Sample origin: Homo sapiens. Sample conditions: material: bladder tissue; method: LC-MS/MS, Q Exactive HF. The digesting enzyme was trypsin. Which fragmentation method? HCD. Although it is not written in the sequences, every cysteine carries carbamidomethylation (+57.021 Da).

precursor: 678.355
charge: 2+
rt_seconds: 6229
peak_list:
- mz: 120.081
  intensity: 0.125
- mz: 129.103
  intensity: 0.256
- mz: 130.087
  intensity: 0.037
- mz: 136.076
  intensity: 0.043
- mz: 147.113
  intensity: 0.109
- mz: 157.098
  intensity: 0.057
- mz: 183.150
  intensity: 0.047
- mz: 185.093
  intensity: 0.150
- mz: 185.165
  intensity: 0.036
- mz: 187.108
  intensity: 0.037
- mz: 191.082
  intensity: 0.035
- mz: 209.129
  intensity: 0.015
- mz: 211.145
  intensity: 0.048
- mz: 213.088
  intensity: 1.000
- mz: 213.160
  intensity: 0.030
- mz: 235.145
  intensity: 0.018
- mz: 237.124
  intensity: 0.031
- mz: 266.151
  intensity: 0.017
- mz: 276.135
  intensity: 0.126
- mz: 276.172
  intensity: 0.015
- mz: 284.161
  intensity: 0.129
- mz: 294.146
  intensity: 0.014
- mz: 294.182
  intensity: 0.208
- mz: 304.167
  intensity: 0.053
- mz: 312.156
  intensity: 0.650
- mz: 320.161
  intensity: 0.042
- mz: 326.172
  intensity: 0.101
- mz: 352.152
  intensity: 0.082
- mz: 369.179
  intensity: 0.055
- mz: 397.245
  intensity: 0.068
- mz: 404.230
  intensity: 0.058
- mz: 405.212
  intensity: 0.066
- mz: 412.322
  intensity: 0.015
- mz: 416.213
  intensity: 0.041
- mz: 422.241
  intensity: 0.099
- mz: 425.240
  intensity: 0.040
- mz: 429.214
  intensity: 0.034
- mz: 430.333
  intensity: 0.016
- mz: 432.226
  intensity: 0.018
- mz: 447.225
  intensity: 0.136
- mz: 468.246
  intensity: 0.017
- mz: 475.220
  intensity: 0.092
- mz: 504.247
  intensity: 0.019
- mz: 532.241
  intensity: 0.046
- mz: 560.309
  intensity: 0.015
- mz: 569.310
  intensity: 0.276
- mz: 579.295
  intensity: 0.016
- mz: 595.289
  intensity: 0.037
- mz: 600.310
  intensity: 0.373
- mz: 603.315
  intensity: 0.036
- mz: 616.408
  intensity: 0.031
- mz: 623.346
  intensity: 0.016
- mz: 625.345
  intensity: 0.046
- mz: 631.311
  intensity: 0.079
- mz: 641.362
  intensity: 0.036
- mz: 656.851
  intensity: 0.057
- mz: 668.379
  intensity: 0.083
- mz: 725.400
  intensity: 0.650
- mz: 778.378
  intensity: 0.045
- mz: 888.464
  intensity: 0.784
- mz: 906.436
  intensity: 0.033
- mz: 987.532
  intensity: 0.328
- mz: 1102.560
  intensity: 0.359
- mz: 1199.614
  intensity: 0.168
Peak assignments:
mz,ion
147.113,y(1) +K
294.182,y(2) +F
422.241,y(3) +Q
569.310,y(4) +F
668.379,y(5) +V
725.400,y(6) +G
888.464,y(7) +Y
987.532,y(8) +V
1102.560,y(9) +D
1199.614,y(10) +P
600.310,y(10)²⁺
157.098,b(1) +[Carbamyl]-L
369.179,b(3) +PD
468.246,b(4) +V
631.311,b(5) +Y
130.087,y(1)-NH3
276.172,y(2)-H2O
404.230,y(3)-H2O
405.212,y(3)-NH3
129.103,a(1)
603.315,a(5)
185.093,int. PD-CO
213.088,int. PD
276.135,int. FQ
304.167,int. GVF
312.156,int. PDV
320.161,int. VYG
432.226,int. GVFQ
475.220,int. PDVY
532.241,int. PDVYG
120.081,Imm-F
136.076,Imm-Y
Candidate sequences:
* [Carbamyl]-LPDVYGVFQFK 99%
Chemical formula: C66H94N14O17
Protein match: Dolichyl-diphosphooligosaccharide--protein glycosyltransferase 48 kDa subunit (DDOST, P39656)
Position in protein: 381-391
Neutral mass: 1354.695 Da
Residues the ladder does not order: none